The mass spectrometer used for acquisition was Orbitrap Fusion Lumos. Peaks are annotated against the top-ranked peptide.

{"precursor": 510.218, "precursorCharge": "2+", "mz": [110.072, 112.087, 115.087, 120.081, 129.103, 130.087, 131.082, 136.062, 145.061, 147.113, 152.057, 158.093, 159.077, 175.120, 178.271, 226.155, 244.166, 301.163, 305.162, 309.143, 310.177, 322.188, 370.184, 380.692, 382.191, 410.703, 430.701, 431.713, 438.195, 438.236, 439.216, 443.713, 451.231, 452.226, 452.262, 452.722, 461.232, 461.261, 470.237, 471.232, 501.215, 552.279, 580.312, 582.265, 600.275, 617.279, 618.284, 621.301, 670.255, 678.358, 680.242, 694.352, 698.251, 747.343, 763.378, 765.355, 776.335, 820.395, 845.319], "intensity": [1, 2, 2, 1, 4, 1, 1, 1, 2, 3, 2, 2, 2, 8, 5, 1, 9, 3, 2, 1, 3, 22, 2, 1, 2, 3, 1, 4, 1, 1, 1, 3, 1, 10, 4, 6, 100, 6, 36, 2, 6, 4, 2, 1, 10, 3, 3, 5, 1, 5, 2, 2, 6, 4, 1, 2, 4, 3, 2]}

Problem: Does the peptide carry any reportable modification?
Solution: Yes, the peptide is modified: phosphorylation on S4.

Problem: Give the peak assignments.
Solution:
| m/z | ion |
|---|---|
| 175.120 | y1 +R |
| 322.188 | y2 +F |
| 451.231 | y3 +E |
| 552.279 | y4 +T |
| 438.195 | y6++ +RS(ph) |
| 145.061 | b2 +SG |
| 301.163 | b3 +R |
| 698.251 | b6 +S(ph)TE |
| 845.319 | b7 +F |
| 158.093 | y1-NH3 |
| 305.162 | y2-NH3 |
| 621.301 | y5-H3PO4 |
| 370.184 | b4-H3PO4 |
| 471.232 | b5-H3PO4 |
| 600.275 | b6-H3PO4 |
| 680.242 | b6-H2O |
| 747.343 | b7-H3PO4 |
| 670.255 | a6 |
| 461.232 | prec-H3PO4++ |
| 501.215 | prec-H2O++ |
| 112.087 | imm R-NH3 |
| 120.081 | imm F |

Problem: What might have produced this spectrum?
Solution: SGRS(ph)TEFR (firm, 98%)

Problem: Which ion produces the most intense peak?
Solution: Peak at m/z 461.232, assigned prec-H3PO4++: the whole peptide after loss of phosphoric acid.

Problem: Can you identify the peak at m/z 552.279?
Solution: The peak at m/z 552.279 is assigned to y4, which represents the last 4 residues (TEFR), charge 1+.